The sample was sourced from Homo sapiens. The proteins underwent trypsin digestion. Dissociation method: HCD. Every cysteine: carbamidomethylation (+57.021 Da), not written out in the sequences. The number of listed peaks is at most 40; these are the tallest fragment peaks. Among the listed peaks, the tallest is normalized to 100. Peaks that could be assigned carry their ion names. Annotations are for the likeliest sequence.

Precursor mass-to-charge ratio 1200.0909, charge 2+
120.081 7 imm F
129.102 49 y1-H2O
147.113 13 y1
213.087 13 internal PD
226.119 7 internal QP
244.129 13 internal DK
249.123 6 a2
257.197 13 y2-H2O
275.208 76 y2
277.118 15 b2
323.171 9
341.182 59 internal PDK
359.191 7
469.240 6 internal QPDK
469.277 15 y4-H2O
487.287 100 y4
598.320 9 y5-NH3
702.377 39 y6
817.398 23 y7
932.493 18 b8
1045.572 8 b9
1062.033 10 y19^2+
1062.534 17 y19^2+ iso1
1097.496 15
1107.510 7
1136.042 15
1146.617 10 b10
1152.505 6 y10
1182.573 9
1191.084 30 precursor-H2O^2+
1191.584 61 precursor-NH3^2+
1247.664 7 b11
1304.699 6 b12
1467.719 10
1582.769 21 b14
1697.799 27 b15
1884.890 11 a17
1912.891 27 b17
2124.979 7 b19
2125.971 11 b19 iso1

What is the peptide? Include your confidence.
FEISAIRDLTTGYDDSQPDKK
Estimated probability: 0.99

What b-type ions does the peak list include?
b2, b8, b9, b10, b11, b12, b14, b15, b17 and b19.